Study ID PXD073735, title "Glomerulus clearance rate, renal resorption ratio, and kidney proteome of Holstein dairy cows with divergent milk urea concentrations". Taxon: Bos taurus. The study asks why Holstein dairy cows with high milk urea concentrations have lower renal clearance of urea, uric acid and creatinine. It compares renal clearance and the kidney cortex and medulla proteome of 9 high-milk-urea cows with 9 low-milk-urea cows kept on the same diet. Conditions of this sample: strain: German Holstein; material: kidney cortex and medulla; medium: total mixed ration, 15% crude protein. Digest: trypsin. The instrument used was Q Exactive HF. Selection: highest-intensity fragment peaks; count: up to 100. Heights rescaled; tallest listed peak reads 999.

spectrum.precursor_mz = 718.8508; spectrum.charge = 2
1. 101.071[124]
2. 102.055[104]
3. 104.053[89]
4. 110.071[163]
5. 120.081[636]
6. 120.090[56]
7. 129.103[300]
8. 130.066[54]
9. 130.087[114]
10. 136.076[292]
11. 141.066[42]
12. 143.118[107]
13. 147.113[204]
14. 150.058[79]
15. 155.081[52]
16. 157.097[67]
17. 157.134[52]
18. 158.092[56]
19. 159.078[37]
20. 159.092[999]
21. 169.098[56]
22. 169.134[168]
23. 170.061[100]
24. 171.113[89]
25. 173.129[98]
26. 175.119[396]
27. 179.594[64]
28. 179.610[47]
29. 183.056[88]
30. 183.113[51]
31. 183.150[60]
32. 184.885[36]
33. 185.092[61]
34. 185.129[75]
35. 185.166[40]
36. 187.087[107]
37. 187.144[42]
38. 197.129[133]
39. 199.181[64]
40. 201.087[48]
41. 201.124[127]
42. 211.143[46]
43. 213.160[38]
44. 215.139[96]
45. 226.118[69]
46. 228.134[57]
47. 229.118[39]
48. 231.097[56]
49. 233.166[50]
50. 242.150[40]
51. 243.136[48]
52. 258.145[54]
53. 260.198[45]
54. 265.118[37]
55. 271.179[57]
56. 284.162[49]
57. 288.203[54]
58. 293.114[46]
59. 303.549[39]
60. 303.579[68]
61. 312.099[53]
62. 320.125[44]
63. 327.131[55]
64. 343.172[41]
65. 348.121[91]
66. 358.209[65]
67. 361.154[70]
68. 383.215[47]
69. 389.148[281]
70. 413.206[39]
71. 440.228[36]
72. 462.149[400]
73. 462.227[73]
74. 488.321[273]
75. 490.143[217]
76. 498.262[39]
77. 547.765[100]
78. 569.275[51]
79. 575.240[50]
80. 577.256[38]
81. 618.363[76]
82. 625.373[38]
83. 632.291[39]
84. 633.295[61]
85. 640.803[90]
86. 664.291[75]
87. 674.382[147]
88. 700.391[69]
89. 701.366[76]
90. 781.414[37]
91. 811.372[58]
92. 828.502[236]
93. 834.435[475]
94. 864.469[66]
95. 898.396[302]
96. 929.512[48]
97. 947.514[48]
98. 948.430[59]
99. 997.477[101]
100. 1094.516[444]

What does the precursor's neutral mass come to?
The calculation (m/z − 1.00728) × 2 returns 1435.687 Da.

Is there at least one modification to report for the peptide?
Negative.

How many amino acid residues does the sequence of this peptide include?
The peptide is 12 residues long.

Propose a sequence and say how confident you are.
GVWPVSFSDWEK [probable, 90%]

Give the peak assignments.
- 102.06: imm E
- 120.08: imm F
- 129.10: a2
- 130.09: y1-NH3
- 147.11: y1
- 157.10: b2
- 159.09: imm W
- 258.15: y2-H2O
- 284.16: internal PVS
- 343.17: b3
- 389.15: internal SDW
- 440.23: b4
- 462.23: y3
- 547.77: y9^2+
- 577.26: y4
- 632.29: y10-NH3^2+
- 640.80: y10^2+
- 664.29: y5
- 811.37: y6
- 898.40: y7
- 997.48: y8
- 1094.52: y9

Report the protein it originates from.
NADPH:adrenodoxin oxidoreductase, mitochondrial (FDXR, P08165), residues 450 to 461.

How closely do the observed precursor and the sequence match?
Since the calculated m/z is 718.8459, the error works out to +6.8 ppm.